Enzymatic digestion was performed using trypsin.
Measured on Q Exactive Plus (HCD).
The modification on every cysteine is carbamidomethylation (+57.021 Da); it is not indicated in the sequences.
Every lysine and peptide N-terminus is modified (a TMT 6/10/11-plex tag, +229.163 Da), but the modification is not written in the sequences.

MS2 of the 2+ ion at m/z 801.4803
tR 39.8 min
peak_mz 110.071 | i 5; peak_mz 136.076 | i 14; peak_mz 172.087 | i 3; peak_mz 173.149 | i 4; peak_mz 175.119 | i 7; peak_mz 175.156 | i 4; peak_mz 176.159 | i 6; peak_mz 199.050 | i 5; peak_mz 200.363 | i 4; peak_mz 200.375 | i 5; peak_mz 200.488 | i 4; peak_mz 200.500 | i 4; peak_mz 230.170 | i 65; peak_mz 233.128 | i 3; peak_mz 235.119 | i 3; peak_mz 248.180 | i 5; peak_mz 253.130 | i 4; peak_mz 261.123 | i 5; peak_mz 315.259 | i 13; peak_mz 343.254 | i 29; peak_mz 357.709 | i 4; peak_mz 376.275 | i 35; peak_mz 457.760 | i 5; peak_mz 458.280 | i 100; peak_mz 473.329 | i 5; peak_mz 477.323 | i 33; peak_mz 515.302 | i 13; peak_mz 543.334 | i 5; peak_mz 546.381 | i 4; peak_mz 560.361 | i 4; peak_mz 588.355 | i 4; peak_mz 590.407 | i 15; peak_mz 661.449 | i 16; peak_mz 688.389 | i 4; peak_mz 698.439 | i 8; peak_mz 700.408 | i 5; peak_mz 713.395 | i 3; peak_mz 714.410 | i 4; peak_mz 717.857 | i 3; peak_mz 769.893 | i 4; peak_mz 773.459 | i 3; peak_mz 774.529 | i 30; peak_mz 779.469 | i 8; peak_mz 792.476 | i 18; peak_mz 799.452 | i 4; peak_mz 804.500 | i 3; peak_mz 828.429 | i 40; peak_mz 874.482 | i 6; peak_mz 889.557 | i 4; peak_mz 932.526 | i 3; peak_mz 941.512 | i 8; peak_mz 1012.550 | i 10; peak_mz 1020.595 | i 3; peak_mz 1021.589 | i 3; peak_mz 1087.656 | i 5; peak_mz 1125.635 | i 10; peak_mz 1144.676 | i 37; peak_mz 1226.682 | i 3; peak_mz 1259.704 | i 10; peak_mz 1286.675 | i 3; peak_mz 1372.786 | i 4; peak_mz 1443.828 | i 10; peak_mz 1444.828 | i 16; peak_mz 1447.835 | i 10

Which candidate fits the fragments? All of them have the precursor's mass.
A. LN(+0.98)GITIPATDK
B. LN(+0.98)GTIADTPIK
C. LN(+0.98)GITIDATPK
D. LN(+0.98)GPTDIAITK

The answer is LN(+0.98)GPTDIAITK, option D. Matched ions (b and y): 8 for A, 8 for B, 9 for C and 18 for D.

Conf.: 0.99
Assigned peaks: 230.170: tag ion, 315.259: a1, 343.254: b1, 376.275: y1, 458.280: b2, 477.323: y2, 515.302: b3, 590.407: y3, 661.449: y4, 713.395: b5, 774.529: y5, 792.476: precursor-H2O 2+, 828.429: b6, 889.557: y6, 941.512: b7, 1012.550: b8, 1087.656: y8, 1125.635: b9, 1144.676: y9, 1226.682: b10, 1259.704: y10